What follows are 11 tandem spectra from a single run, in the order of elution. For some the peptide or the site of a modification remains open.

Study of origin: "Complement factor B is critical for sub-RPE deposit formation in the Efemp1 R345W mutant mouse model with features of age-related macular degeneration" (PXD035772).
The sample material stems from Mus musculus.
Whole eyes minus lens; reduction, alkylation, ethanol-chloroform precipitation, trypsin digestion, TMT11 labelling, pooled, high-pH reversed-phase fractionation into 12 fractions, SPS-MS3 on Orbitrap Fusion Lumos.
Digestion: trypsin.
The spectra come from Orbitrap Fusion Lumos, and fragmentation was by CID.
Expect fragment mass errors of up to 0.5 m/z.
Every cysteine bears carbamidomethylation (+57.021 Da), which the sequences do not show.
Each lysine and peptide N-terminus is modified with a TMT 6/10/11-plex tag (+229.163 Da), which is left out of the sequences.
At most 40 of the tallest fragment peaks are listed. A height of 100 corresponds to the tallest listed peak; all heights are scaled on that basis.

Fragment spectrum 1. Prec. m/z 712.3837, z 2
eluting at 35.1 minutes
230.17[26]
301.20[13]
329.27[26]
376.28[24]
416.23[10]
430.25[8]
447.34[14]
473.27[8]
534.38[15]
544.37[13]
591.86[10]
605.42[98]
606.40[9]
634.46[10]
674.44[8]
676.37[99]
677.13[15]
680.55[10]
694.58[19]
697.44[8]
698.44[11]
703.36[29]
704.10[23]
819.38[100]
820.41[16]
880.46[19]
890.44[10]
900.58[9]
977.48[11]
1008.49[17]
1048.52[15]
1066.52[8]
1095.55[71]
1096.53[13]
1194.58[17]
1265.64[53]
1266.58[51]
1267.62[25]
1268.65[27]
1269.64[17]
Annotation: 376.28 = y_1; 447.34 = y_2; 534.38 = y_3; 605.42 = y_4; 880.46 = y_6; 1008.49 = y_8; 1095.55 = y_9; 329.27 = b_1; 416.23 = b_2; 473.27 = b_3; 544.37 = b_4; 819.38 = b_6; 890.44 = b_7; 977.48 = b_8; 1048.52 = b_9; 430.25 = y_2-NH3; 301.20 = a_1; 676.37 = a_5; 606.40 = y_4 iso1; 820.41 = b_6 iso1; 1096.53 = y_9 iso1
Best match: VSGACDASAK (99%)
Theoretical neutral mass: 1422.7543 Da
Share of listed intensity explained: 62%
Measured neutral mass: 1422.753 Da
Peptide ends: one end was not made by the enzyme

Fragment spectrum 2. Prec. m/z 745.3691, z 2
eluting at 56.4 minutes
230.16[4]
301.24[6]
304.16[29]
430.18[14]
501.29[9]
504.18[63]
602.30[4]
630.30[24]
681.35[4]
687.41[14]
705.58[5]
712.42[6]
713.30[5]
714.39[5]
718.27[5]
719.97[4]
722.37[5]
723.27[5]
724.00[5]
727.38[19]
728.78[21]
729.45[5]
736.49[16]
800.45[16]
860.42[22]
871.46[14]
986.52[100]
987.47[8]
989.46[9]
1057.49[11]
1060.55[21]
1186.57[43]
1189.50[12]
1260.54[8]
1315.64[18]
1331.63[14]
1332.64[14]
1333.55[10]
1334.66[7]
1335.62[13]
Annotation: 304.16 = y_2; 504.18 = y_4; 860.42 = y_8; 989.46 = y_9; 1060.55 = y_10; 1189.50 = y_11; 301.24 = b_1; 430.18 = b_2; 501.29 = b_3; 630.30 = b_4; 687.41 = b_5; 800.45 = b_6; 871.46 = b_7; 986.52 = b_8; 1057.49 = b_9; 1186.57 = b_10; 1315.64 = b_11; 736.49 = precursor-H2O++; 987.47 = b_8 iso1
Best match: AEAEGLADAEER (99%)
Theoretical neutral mass: 1488.7259 Da
Share of listed intensity explained: 73%
Measured neutral mass: 1488.724 Da
Peptide ends: one end was not made by the enzyme

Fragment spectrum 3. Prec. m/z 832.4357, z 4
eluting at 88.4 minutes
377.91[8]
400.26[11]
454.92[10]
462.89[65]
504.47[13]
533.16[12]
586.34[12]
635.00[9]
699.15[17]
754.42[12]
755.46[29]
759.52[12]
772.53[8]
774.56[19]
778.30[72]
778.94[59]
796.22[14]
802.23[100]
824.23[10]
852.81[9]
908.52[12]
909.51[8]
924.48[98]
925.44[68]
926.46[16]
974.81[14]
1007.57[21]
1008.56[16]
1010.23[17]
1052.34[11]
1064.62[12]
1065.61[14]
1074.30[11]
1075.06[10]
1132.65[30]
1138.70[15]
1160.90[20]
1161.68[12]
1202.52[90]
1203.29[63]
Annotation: 586.34 = y_6; 754.42 = y_8; 377.91 = y_8++; 924.48 = y_10; 462.89 = y_10++; 1052.34 = y_12; 699.15 = y_21+++; 1160.90 = y_24++; 400.26 = b_2; 908.52 = b_8; 1007.57 = b_9; 504.47 = b_9++; 1064.62 = b_10; 824.23 = b_14++; 974.81 = b_17++; 1010.23 = b_18++; 1074.30 = b_20++; 1202.52 = b_23++; 909.51 = b_8 iso1; 925.44 = y_10 iso1; 1008.56 = b_9 iso1
Best match: GLP[+15.9949]GPP[+15.9949]GAVGPAGKDGEAGAQGAP[+15.9949]GPAGPAGER (30%)
Measured neutral mass: 3325.714 Da

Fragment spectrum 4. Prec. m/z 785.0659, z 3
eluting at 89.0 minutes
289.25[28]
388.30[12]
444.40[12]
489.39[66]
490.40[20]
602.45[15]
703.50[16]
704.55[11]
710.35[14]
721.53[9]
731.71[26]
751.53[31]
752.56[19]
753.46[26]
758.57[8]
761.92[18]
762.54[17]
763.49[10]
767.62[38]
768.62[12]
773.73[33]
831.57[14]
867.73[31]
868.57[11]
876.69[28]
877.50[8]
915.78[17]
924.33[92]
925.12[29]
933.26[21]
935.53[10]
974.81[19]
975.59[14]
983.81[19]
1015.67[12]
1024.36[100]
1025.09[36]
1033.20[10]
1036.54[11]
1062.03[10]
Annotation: 289.25 = y_3; 388.30 = y_4; 489.39 = y_5; 602.45 = y_6; 703.50 = y_7; 831.57 = y_8; 444.40 = b_2; 935.53 = b_6; 1036.54 = b_7; 761.92 = b_12++; 876.69 = b_14++; 933.26 = b_15++; 983.81 = b_16++; 1033.20 = b_17++; 867.73 = b_14-H2O++; 924.33 = b_15-H2O++; 1024.36 = b_17-H2O++; 490.40 = y_5 iso1
Best match: ITYQP[+15.9949]STGEGNEQTITVGGR (50%)
Measured neutral mass: 2352.176 Da

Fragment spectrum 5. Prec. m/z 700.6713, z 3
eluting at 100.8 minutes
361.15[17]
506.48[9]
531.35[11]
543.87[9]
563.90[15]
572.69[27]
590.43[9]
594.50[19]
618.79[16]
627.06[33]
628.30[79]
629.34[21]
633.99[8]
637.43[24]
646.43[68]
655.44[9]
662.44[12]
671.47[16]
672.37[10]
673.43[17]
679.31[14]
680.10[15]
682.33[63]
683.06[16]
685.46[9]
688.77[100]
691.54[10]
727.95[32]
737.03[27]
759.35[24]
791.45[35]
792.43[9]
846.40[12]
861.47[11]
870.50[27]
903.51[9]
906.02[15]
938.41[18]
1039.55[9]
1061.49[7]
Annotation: 361.15 = y_3; 791.45 = y_7; 938.41 = y_8; 1039.55 = y_9; 671.47 = y_13++; 759.35 = b_5; 846.40 = b_6; 903.51 = b_7; 1061.49 = b_9; 655.44 = b_11++; 870.50 = b_15++; 906.02 = b_16++; 590.43 = y_11-H2O++; 618.79 = y_12-H2O++; 662.44 = y_13-H2O++; 646.43 = b_11-H2O++; 861.47 = b_15-H2O++; 531.35 = y_5 or b_9++; 628.30 = y_6 or b_4; 727.95 = b_12-H2O++ or y_14-H2O++; 737.03 = y_14++ or b_12++; 792.43 = y_7 iso1
Best match: ANNVMSGGTTM[+15.9949]YPGIADR (95%)
Theoretical neutral mass: 2098.9979 Da
Share of listed intensity explained: 53%
Measured neutral mass: 2098.992 Da
Peptide ends: one end was not made by the enzyme

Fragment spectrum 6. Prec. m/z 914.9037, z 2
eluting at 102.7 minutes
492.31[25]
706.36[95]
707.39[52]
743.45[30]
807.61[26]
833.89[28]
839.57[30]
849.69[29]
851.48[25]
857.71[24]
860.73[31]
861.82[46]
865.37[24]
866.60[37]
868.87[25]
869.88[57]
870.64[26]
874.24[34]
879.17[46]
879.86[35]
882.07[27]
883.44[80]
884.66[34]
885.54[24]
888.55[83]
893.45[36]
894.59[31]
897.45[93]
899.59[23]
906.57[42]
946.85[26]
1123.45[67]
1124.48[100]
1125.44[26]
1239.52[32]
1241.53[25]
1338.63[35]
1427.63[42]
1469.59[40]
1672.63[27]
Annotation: 1123.45 = y_10; 492.31 = b_2; 706.36 = b_4; 866.60 = b_5; 707.39 = b_4 iso1
Best match: MMVDCTCLGEGNGR (55%)
Measured neutral mass: 1827.793 Da

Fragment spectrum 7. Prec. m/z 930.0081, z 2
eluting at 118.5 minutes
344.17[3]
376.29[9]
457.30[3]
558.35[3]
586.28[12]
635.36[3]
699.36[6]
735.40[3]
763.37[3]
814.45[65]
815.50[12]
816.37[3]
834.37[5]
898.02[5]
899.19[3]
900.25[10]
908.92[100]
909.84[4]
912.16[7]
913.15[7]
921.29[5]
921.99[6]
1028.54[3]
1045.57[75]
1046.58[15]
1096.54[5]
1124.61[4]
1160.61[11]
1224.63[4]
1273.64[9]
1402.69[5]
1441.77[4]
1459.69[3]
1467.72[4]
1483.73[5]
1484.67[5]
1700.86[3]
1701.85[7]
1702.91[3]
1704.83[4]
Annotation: 376.29 = y_1; 635.36 = y_3; 763.37 = y_4; 834.37 = y_5; 1045.57 = y_7; 1160.61 = y_8; 1273.64 = y_9; 1402.69 = y_10; 344.17 = b_1; 586.28 = b_3; 699.36 = b_4; 814.45 = b_5; 1096.54 = b_8; 1224.63 = b_9; 1483.73 = b_11; 1028.54 = y_7-NH3; 558.35 = a_3; 815.50 = b_5 iso1; 1046.58 = y_7 iso1; 1484.67 = b_11 iso1
Best match: NLEIDPNAQCVK (99%)
Theoretical neutral mass: 1858.0024 Da
Share of listed intensity explained: 58%
Measured neutral mass: 1858.002 Da
Peptide ends: one end was not made by the enzyme

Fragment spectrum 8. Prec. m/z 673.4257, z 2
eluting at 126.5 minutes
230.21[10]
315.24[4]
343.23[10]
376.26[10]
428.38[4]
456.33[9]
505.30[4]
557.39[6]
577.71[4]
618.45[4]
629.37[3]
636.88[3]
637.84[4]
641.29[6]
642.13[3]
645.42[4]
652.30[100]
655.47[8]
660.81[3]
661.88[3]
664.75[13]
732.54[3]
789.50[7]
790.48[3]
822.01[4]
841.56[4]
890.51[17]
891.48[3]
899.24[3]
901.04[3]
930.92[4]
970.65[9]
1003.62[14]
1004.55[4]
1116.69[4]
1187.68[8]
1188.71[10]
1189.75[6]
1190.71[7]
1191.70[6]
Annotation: 376.26 = y_1; 505.30 = y_2; 618.45 = y_3; 732.54 = y_4; 789.50 = y_5; 890.51 = y_6; 1003.62 = y_7; 343.23 = b_1; 456.33 = b_2; 557.39 = b_3; 841.56 = b_6; 970.65 = b_7; 315.24 = a_1; 428.38 = a_2; 664.75 = precursor-H2O++; 790.48 = y_5 iso1; 891.48 = y_6 iso1; 1004.55 = y_7 iso1
Best match: LITGNLEK (99%)
Theoretical neutral mass: 1344.8382 Da
Share of listed intensity explained: 38%
Measured neutral mass: 1344.837 Da
Peptide ends: one end was not made by the enzyme

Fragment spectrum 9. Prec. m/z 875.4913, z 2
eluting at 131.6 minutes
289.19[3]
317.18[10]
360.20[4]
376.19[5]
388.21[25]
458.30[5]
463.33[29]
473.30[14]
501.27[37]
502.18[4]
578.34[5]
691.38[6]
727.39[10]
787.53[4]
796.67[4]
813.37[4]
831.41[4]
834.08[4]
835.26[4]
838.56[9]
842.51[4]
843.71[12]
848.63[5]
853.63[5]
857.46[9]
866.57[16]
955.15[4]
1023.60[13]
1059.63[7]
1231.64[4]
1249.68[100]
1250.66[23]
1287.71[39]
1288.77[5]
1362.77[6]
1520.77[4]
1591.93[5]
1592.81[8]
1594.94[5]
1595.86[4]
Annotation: 376.19 = y_1; 463.33 = y_2; 578.34 = y_3; 691.38 = y_4; 838.56 = y_5; 1023.60 = y_7; 1249.68 = y_9; 1362.77 = y_10; 317.18 = b_1; 388.21 = b_2; 501.27 = b_3; 727.39 = b_5; 1059.63 = b_8; 1287.71 = b_10; 1231.64 = y_9-H2O; 289.19 = a_1; 360.20 = a_2; 473.30 = a_3; 866.57 = precursor-H2O++; 502.18 = b_3 iso1; 1250.66 = y_9 iso1; 1288.77 = b_10 iso1
Best match: SAIPEGQFIDSK (99%)
Theoretical neutral mass: 1748.9714 Da
Share of listed intensity explained: 80%
Measured neutral mass: 1748.968 Da
Peptide ends: one end was not made by the enzyme

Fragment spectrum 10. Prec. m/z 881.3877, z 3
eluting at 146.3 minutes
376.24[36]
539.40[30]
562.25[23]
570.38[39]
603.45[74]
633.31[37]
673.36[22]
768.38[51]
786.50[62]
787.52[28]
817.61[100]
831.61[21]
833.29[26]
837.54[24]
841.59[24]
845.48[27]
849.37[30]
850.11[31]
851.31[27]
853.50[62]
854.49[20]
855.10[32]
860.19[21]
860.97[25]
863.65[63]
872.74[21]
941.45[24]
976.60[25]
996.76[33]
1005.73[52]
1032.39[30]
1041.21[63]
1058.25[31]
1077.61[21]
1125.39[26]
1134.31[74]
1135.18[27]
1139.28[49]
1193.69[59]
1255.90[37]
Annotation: 376.24 = y_4; 562.25 = y_6; 633.31 = y_7; 833.29 = y_9; 673.36 = b_4; 786.50 = b_5; 976.60 = b_6; 1077.61 = b_7; 1005.73 = b_16++; 1041.21 = b_17++; 1255.90 = b_22++; 996.76 = b_16-H2O++; 1125.39 = b_19-H2O++; 539.40 = b_7++ or y_11++; 1134.31 = b_19++ or y_12; 787.52 = b_5 iso1
Best match: DNLTLW[+3.9949]TSDTQGDEAEAGEGGEN (40%)
Measured neutral mass: 2641.141 Da

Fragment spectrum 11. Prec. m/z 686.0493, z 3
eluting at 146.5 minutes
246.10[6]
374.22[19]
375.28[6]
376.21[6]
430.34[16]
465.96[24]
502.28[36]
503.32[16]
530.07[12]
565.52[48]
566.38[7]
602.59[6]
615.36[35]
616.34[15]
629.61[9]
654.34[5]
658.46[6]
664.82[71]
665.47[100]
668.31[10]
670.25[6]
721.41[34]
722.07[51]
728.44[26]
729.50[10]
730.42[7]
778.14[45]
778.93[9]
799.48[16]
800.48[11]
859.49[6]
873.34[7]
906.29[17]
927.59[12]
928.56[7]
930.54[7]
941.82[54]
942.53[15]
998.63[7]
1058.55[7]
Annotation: 246.10 = y_2; 374.22 = y_3; 502.28 = y_4; 615.36 = y_5; 728.44 = y_6; 799.48 = y_7; 927.59 = y_8; 998.63 = y_9; 859.49 = b_6; 430.34 = b_6++; 930.54 = b_7; 465.96 = b_7++; 1058.55 = b_8; 530.07 = b_8++; 565.52 = b_9++; 629.61 = b_10++; 664.82 = b_11++; 721.41 = b_12++; 778.14 = b_13++; 906.29 = b_15++; 941.82 = b_16++; 375.28 = y_3 iso1; 616.34 = y_5 iso1; 729.50 = y_6 iso1; 928.56 = y_8 iso1
Best match: TISAQEAQAQAILQQAR (99%)
Theoretical neutral mass: 2055.1276 Da
Share of listed intensity explained: 68%
Measured neutral mass: 2055.126 Da
Peptide ends: one end was not made by the enzyme